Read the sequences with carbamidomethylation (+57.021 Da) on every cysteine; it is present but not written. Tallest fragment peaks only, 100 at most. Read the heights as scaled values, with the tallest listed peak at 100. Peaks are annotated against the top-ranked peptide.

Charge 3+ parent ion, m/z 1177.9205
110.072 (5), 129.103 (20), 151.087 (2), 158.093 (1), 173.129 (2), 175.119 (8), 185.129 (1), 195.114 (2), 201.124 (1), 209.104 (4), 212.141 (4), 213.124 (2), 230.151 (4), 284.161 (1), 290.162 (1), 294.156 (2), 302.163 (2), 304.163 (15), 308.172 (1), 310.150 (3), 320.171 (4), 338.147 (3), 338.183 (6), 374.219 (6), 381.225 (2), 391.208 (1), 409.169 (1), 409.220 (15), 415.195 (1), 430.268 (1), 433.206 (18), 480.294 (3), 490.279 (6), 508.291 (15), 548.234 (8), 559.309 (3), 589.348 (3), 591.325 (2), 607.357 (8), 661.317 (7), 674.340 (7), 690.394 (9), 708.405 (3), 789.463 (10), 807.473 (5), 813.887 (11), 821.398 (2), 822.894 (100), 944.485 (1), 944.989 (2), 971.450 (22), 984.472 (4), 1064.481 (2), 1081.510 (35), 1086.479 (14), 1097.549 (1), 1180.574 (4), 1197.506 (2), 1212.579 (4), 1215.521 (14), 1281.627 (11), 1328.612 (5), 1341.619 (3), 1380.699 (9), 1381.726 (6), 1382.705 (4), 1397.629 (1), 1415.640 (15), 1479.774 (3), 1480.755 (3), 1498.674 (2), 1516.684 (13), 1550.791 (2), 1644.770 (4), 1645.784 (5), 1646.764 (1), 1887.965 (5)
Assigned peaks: 175.119 (y1 +R), 304.163 (y2 +E), 433.206 (y3 +E), 548.234 (y4 +D), 661.317 (y5 +L), 971.450 (y7 +FY), 1086.479 (y8 +D), 1215.521 (y9 +E), 1328.612 (y10 +L), 1415.640 (y11 +S), 1516.684 (y12 +T), 1644.770 (y13 +K), 822.894 (y13(2+)), 1887.965 (b16), 944.485 (b16(2+)), 158.093 (y1-17), 415.195 (y3-18), 1197.506 (y9-18), 1397.629 (y11-18), 1498.674 (y12-18), 813.887 (y13-18(2+)), 173.129 (internal VT-28), 201.124 (internal VT), 209.104 (internal AH), 212.141 (internal TK-18), 230.151 (internal TK), 308.172 (internal VAH), 430.268 (internal KTSL), 110.072 (imm. H), 944.989 (b16(2+)+i), 1645.784 (y13+i)
Top hit: (+43.01)-GVAHFKGQWVTKFDSRKTSLEDFYLDEER, probability 90%
Error: +5.0 ppm | Protein's organism: Homo sapiens | Order not fixed by the main ion series: G1-R16, F23-Y24

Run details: The analysed material came from Homo sapiens. The fragments were produced by HCD.